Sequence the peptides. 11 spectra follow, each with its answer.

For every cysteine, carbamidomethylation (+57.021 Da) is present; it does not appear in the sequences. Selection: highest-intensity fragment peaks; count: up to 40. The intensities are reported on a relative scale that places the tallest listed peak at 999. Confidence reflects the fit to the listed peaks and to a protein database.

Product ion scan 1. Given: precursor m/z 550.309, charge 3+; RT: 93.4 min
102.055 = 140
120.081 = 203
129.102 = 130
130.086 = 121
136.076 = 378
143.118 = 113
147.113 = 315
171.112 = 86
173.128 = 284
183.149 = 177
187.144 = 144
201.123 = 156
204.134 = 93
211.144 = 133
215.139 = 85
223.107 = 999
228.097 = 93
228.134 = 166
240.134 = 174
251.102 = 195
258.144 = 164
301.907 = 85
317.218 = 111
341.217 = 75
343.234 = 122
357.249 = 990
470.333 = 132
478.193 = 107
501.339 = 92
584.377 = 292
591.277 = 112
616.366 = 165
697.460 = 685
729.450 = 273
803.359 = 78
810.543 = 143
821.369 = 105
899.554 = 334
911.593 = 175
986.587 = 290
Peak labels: 147.11 is y1 +K, 357.25 is y3 +PI, 470.33 is y4 +I, 584.38 is y5 +N, 697.46 is y6 +L, 810.54 is y7 +L, 911.59 is y8 +T, 251.10 is b2 +SY, 129.10 is y1-H2O, 130.09 is y1-NH3, 478.19 is b5-H2O, 591.28 is b6-H2O, 821.37 is b8-H2O, 223.11 is a2, 143.12 is int(GL-CO), 171.11 is int(GL), 183.15 is int(IP-CO), 187.14 is int(TL-CO), 211.14 is int(IP), 215.14 is int(TL), 228.13 is int(LN), 240.13 is int(SGL-H2O), 258.14 is int(SGL), 341.22 is int(LLN), 102.06 is E immonium, 136.08 is Y immonium
Proposed peptides:
1) SYTSGLETLLNIPIK [99%]
Explained intensity: 73%
From protein: Desmoplakin (DSP, P15924)
Order not fixed by the main ion series: S1-Y2, T3-E7, P13-I14

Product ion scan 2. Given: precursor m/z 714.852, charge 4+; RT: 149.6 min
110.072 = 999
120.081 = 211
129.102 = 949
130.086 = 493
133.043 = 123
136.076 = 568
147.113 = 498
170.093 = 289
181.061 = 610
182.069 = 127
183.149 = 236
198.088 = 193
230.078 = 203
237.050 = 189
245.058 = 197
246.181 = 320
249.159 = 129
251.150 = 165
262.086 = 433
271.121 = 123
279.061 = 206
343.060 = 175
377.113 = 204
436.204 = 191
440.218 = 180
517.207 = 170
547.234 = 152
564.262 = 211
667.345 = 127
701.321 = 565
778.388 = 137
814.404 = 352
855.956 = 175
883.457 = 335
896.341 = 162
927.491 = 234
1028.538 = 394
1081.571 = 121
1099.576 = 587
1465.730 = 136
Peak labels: 147.11 is y1 +K, 436.20 is y4 +SSD, 564.26 is y5 +Q, 701.32 is y6 +H, 814.40 is y7 +L, 927.49 is y8 +L, 1028.54 is y9 +T, 1099.58 is y10 +A, 778.39 is y14(2+), 883.46 is y16(2+) +PL, 129.10 is y1-H2O, 130.09 is y1-NH3, 547.23 is y5-NH3, 1081.57 is y10-H2O, 230.08 is int(ND), 251.15 is int(LH), 667.35 is int(PLNDNI), 110.07 is H immonium
Proposed peptides:
1) [Carbamyl]-EWLMKNMDPLNDNIATLLHQSSDK [90%]
Explained intensity: 57%
From protein: Myosin-9 (MYH9, P35579)
Order not fixed by the main ion series: E1-D8, P9-L10, N11-I14, S21-D23

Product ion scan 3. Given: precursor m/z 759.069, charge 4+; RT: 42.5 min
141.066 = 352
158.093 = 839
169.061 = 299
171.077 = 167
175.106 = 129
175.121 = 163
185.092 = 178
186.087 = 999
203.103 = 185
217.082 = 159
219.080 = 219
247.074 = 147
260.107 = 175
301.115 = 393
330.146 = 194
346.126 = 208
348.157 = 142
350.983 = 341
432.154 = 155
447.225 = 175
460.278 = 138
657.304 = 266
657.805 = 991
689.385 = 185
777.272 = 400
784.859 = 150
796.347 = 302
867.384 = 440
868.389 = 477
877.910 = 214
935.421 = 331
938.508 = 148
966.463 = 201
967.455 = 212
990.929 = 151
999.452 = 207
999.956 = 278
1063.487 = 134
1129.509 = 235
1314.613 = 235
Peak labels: 784.86 is y13(2+), 877.91 is y15(2+) +SV, 935.42 is y16(2+) +D, 999.45 is y17(2+) +Q, 1063.49 is y18(2+) +Q, 186.09 is b2 +NA, 301.12 is b3 +D, 432.15 is b4 +M, 777.27 is b7 +SEE, 990.93 is y17-NH3(2+), 169.06 is b2-NH3, 158.09 is a2, 346.13 is int(SEE), 999.96 is y17(2+) isotope
Proposed peptides:
1) NADMSEEMQQDSVECATQALEKYNIE [90%]
Explained intensity: 42%
From protein: Dynein light chain 1, cytoplasmic (DYNLL1, P63167)
Order not fixed by the main ion series: N1-A2, S5-E7, S12-V13, E14-E26

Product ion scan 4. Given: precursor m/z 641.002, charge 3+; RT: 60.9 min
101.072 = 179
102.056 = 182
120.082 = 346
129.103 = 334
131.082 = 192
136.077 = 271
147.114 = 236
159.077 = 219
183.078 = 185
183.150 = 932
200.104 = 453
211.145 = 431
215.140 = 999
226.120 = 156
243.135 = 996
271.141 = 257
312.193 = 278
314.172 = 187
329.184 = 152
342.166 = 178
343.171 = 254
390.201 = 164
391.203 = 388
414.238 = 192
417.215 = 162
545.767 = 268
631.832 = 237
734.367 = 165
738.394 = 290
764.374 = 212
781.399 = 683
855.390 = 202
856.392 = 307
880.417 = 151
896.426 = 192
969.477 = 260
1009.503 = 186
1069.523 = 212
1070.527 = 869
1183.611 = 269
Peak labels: 147.11 is y1 +K, 781.40 is y6, 391.20 is y6(2+), 896.43 is y7 +D, 1009.50 is y8 +I, 243.14 is b2 +LE, 314.17 is b3 +A, 129.10 is y1-H2O, 764.37 is y6-NH3, 215.14 is a2, 271.14 is int(AQA), 329.18 is int(TGGI), 101.07 is Q immonium, 102.06 is E immonium
Proposed peptides:
1) LEAQAATGGIIDPHRN[Deamidated]EK [85%]
2) another sequence or form [15%]
Explained intensity: 40%
From protein: Desmoplakin (DSP, P15924)
Order not fixed by the main ion series: L1-E2, Q4-I10, P13-E17

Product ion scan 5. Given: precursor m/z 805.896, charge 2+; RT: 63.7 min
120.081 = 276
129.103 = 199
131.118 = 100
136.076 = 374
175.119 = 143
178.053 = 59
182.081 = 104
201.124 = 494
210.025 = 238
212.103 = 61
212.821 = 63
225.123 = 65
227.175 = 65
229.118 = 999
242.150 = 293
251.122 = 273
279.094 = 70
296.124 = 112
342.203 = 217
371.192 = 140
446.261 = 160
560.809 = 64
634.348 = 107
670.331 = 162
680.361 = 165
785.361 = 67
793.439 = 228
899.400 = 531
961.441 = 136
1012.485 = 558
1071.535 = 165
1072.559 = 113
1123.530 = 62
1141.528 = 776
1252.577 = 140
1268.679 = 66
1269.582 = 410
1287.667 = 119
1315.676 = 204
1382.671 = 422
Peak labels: 182.08 is y1 +Y, 296.12 is y2 +N, 670.33 is y5 +RFA, 785.36 is y6 +D, 899.40 is y7 +N, 1012.49 is y8 +L, 1141.53 is y9 +E, 1269.58 is y10 +Q, 1382.67 is y11 +L, 229.12 is b2 +VE, 342.20 is b3 +L, 1315.68 is b11, 279.09 is y2-NH3, 201.12 is a2, 1287.67 is a11, 242.15 is int(LQ), 371.19 is int(ELQ), 120.08 is F immonium, 136.08 is Y immonium
Proposed peptides:
1) VELQELNDRFANY [99%]
Explained intensity: 70%
Order not fixed by the main ion series: V1-E2, R9-A11

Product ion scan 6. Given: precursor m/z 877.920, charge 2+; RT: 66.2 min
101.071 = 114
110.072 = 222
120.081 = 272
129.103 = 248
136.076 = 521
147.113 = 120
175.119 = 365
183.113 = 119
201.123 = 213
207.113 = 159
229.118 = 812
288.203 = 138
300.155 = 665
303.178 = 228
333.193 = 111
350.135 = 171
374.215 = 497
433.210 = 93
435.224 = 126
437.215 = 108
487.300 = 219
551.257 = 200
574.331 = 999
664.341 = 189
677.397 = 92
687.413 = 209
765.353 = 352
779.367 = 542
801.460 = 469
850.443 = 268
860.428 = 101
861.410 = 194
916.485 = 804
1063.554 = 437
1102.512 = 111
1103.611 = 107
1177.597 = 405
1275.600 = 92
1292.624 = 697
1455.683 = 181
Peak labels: 175.12 is y1 +R, 303.18 is y2 +Q, 374.22 is y3 +A, 487.30 is y4 +L, 574.33 is y5 +S, 687.41 is y6 +I, 801.46 is y7 +N, 916.49 is y8 +D, 1063.55 is y9 +F, 1177.60 is y10 +N, 1292.62 is y11 +D, 1455.68 is y12 +Y, 229.12 is b2 +ID, 300.16 is b3 +A, 1275.60 is y11-NH3, 201.12 is a2, 350.14 is int(DAY), 101.07 is Q immonium, 120.08 is F immonium, 136.08 is Y immonium
Proposed peptides:
1) IDAYDNFDNISLAQR [99%]
Explained intensity: 70%
From protein: Clathrin heavy chain 1 (CLTC, Q00610)
Order not fixed by the main ion series: I1-D2

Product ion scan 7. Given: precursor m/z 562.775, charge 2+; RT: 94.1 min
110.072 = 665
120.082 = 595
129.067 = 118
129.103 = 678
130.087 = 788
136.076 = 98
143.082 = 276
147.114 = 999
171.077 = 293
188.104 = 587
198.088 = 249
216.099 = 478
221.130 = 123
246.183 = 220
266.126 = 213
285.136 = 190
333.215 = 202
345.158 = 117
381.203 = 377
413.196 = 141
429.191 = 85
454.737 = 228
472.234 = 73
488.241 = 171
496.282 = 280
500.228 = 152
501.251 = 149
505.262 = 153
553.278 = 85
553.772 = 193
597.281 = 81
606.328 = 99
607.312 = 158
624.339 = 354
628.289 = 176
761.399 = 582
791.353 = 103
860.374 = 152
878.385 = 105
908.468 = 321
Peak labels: 147.11 is y1 +K, 246.18 is y2 +V, 333.22 is y3 +S, 496.28 is y4 +Y, 624.34 is y5 +Q, 761.40 is y6 +H, 381.20 is y6(2+), 908.47 is y7 +F, 454.74 is y7(2+), 505.26 is y8(2+) +T, 216.10 is b2 +NT, 500.23 is b4 +FH, 628.29 is b5 +Q, 791.35 is b6 +Y, 878.39 is b7 +S, 129.10 is y1-H2O, 130.09 is y1-NH3, 606.33 is y5-H2O, 607.31 is y5-NH3, 198.09 is b2-H2O, 345.16 is b3-H2O, 860.37 is b7-H2O, 188.10 is a2, 472.23 is a4, 553.28 is parent-H2O(2+), 553.77 is parent-NH3(2+), 266.13 is int(HQ), 285.14 is int(FH), 413.20 is int(FHQ), 429.19 is int(HQY), 110.07 is H immonium, 120.08 is F immonium, 136.08 is Y immonium
Proposed peptides:
1) NTFHQYSVK at M+1 [90%]
Explained intensity: 89%
From protein: Protein S100-A9 (S100A9, P06702)
Order not fixed by the main ion series: none

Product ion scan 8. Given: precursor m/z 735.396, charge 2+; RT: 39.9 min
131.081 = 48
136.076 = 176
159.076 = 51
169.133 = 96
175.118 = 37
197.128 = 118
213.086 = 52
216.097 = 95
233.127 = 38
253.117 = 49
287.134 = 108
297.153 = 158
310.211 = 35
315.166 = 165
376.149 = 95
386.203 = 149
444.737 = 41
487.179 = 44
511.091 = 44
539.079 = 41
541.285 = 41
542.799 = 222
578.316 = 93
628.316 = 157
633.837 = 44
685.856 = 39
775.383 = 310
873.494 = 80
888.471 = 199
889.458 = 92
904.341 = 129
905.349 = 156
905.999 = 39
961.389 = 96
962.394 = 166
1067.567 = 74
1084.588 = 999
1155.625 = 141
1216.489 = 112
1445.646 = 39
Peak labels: 175.12 is y1 +R, 541.29 is y5, 628.32 is y6 +S, 775.38 is y7 +F, 888.47 is y8 +I, 444.74 is y8(2+), 1084.59 is y10 +PV, 542.80 is y10(2+), 1155.63 is y11 +A, 578.32 is y11(2+), 685.86 is y13(2+) +SQ, 315.17 is b3 +VSQ, 386.20 is b4 +A, 1067.57 is y10-NH3, 633.84 is y12-NH3(2+), 297.15 is b3-H2O, 131.08 is int(SA-CO), 159.08 is int(SA), 169.13 is int(PV-CO), 197.13 is int(PV), 216.10 is int(SQ), 287.13 is int(SQA), 310.21 is int(PVI)
Proposed peptides:
1) VSQAPVIFSHSAAR [99%]
Explained intensity: 70%
Order not fixed by the main ion series: S2-Q3, P5-V6, H10-A13

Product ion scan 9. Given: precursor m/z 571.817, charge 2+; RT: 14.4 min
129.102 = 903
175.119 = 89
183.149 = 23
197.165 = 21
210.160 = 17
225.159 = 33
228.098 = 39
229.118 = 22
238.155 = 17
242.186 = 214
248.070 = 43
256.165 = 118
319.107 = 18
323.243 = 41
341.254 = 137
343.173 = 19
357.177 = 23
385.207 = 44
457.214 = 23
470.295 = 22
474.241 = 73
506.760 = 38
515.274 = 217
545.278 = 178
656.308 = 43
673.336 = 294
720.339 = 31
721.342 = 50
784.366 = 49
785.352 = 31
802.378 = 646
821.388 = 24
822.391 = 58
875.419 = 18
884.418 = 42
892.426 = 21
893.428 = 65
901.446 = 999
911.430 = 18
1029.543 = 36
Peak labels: 175.12 is y1 +R, 474.24 is y4 +NNA, 545.28 is y5 +A, 673.34 is y6 +Q, 802.38 is y7 +E, 901.45 is y8 +V, 1029.54 is y9 +K, 515.27 is y9(2+), 242.19 is b2 +LK, 341.25 is b3 +V, 470.30 is b4 +E, 343.17 is y3-NH3, 457.21 is y4-NH3, 656.31 is y6-NH3, 784.37 is y7-H2O, 785.35 is y7-NH3, 884.42 is y8-NH3, 506.76 is y9-NH3(2+), 225.16 is b2-NH3, 323.24 is b3-H2O, 229.12 is int(VE), 357.18 is int(VEQ)
Proposed peptides:
1) LKVEQANNAR [99%]
Explained intensity: 68%
From protein: Unconventional myosin-VI (MYO6, Q9UM54)
Order not fixed by the main ion series: N7-A9

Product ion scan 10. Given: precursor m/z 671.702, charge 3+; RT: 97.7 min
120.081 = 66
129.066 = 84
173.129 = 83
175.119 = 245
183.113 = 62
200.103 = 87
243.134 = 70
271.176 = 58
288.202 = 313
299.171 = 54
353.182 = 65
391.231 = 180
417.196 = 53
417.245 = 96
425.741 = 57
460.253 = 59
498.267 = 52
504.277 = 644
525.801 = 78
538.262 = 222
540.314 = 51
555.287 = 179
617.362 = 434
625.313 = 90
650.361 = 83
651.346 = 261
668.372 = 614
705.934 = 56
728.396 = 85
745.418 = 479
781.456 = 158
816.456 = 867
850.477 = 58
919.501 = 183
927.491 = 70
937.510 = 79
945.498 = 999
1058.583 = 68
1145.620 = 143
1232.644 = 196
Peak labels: 175.12 is y1 +R, 288.20 is y2 +L, 417.25 is y3 +E, 504.28 is y4 +S, 617.36 is y5 +L, 745.42 is y6 +Q, 816.46 is y7 +A, 945.50 is y8 +E, 1058.58 is y9 +I, 1145.62 is y10 +S, 1232.64 is y11 +S, 498.27 is b4, 555.29 is b5 +G, 668.37 is b6 +L, 781.46 is b7 +I, 271.18 is y2-NH3, 728.40 is y6-NH3, 927.49 is y8-H2O, 353.18 is b3-NH3, 538.26 is b5-NH3, 650.36 is b6-H2O, 651.35 is b6-NH3, 850.48 is b8-H2O, 937.51 is b9-H2O, 200.10 is int(AQ), 243.13 is int(IE), 299.17 is int(IQG), 417.20 is int(SSIE)
Proposed peptides:
1) QQIQGLISSIEAQLSELR [99%]
Explained intensity: 87%
From protein: Keratin, type I cytoskeletal 13 (KRT13, P13646)
Order not fixed by the main ion series: Q1-Q4

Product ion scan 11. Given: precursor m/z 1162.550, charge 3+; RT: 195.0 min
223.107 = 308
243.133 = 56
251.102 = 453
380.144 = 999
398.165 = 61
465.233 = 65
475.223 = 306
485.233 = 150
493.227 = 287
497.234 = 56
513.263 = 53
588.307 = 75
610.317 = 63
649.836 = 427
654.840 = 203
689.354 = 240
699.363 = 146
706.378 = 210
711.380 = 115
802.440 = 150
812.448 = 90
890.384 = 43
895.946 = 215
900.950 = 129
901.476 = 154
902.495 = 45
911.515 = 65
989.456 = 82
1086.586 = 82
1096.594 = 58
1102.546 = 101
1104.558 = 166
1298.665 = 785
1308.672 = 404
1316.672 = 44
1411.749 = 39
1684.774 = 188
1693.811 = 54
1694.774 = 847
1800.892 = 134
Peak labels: 475.22 is y4, 588.31 is y5 +I, 689.35 is y6 +T, 802.44 is y7 +I, 1086.59 is y10 +GQV, 1298.67 is y12 +PD, 649.84 is y12(2+), 1411.75 is y13 +L, 706.38 is y13(2+), 895.95 is y16(2+) +SYE, 380.14 is int(SYE), 398.17 is int(PDGQ), 493.23 is int(SYEL), 497.23 is int(PDGQV), 610.32 is int(PDGQVI)
Proposed peptides:
1) [Acetyl]-SEQEMAMAASSSSVEKSYELPDGQVITIGNER [90%]
Explained intensity: 49%
From protein: Putative beta-actin-like protein 3 (POTEKP, Q9BYX7)
Order not fixed by the main ion series: S1-K16, S17-E19, P21-D22, G23-V25, G29-R32

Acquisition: Sample origin: Homo sapiens. Fragmented using HCD.